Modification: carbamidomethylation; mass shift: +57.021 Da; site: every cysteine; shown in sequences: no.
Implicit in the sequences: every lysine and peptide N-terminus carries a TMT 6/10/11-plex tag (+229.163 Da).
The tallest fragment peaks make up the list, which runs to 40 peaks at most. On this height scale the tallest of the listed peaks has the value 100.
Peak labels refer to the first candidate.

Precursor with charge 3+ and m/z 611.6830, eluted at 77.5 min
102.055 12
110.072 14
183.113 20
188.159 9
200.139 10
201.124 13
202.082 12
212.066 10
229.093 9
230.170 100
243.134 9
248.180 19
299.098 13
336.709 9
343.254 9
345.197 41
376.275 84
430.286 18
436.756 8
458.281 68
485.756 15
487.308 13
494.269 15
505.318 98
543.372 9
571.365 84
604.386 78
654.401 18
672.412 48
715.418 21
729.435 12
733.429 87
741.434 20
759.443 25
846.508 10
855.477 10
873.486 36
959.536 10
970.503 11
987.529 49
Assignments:
y1 +K 376.275
y2 +E 505.318
y3 +V 604.386
y4 +E 733.429
y5 +I 846.508
b1 +D 345.197
b2 +I 458.281
b3 +L 571.365
b4 +T 672.412
b5 +S 759.443
b6 +N 873.486
b7 +N 987.529
y2-H2O 487.308
y4-H2O 715.418
b4-H2O 654.401
b5-H2O 741.434
b6-H2O 855.477
b7-NH3 970.503
a2 430.286
a3 543.372
a7 959.536
int SN 202.082
int NN 229.093
int IE 243.134
imm. E 102.055
intact tag 230.170
Call: DILTSNNIEVEK
Match confidence: near certain, 99%
PTMs: only the fixed ones; Molecular formula: C74[13C]8H139N17[15N]2O27; Mass error: -1.4 ppm; Share of listed intensity explained: 85%; Bonds covered: 11 of 11; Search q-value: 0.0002; Protein: Apolipoprotein D (APOD, Q32KY0); Organism: Bos taurus; Order taken from the database: none

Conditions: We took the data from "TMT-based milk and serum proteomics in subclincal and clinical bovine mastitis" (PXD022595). Sampled organism(s): Bos taurus. Naturally occurring bovine mastitis was studied by quantifying milk and serum proteome changes in healthy cows, cows with subclinical mastitis and cows with clinical mastitis. Samples from individual cows were TMT sixplex labelled together with a pooled internal standard and analysed by shotgun LC-MS/MS; these runs are the serum sets. Sample conditions: material: serum. The proteins were cleaved with trypsin. Instrument | Q Exactive.